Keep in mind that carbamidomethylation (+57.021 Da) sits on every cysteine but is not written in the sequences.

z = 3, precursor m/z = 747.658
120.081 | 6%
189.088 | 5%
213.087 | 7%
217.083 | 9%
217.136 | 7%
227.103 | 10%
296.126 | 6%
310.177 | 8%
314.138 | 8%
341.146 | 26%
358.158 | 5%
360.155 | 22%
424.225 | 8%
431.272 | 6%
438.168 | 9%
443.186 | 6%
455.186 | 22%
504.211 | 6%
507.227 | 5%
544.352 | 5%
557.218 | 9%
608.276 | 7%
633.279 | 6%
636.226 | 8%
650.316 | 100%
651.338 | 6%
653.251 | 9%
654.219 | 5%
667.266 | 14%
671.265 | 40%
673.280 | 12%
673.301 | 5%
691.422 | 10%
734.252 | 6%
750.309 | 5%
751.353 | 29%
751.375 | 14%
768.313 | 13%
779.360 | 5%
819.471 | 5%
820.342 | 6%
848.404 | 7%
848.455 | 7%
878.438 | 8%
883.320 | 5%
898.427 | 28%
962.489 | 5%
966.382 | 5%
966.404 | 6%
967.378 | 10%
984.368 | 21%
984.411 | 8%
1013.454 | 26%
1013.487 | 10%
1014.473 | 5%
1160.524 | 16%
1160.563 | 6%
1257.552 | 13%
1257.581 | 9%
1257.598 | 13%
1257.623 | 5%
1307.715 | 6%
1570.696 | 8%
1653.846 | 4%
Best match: DTPENNPDTPFDFTPENYK
ID confidence: 0.99
Molecular formula: C99H137N23O37 | Theoretical neutral mass: 2239.9546 Da | Cleavages seen: 14 of 18 | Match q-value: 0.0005 | Source protein: NADH dehydrogenase [ubiquinone] flavoprotein 2, mitochondrial (Ndufv2, Q9D6J6) | Residues: 42-60 | Measured neutral mass: 2239.952 Da | Order taken from the database: D1-T2, D8-T9, P15-E16, Y18-K19
Ion assignments:
650.316: y5
671.265: b6
751.353: y6
898.427: y7
341.146: int. PEN
1013.454: y8
360.155: int. PFD
455.186: int. PENN
1160.524: y9
667.266: int. PENNPD
768.313: b7
673.280: int. PDTPFD
967.378: b9-NH3
227.103: int. PE
557.218: b5
1257.581: y10
653.251: b6-H2O
217.083: b2
1570.696: y13
310.177: y2
424.225: y3
314.138: b3
213.087: int. PD
443.186: b4
120.081: imm F
504.211: int. PENY
633.279: y5-NH3
296.126: b3-H2O
966.382: b9-H2O
507.227: y8++
189.088: a2
750.309: b7-H2O

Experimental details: Origin (species): Mus musculus. The study asks whether trimethylamine N-oxide (TMAO), elevated when brown adipose tissue fails in heart failure, impairs cardiac mitochondria. Cardiac mitochondrial fractions from wild-type mice infused with TMAO or PBS were separated by SDS-PAGE; each lane was cut into 7 gel sections and each section digested and injected in duplicate. Recorded for this sample: run type: fraction series; material: cardiac mitochondria; extract: SDS-PAGE in-gel tryptic digest. Proteolysis: trypsin. Which instrument? TripleTOF 5600.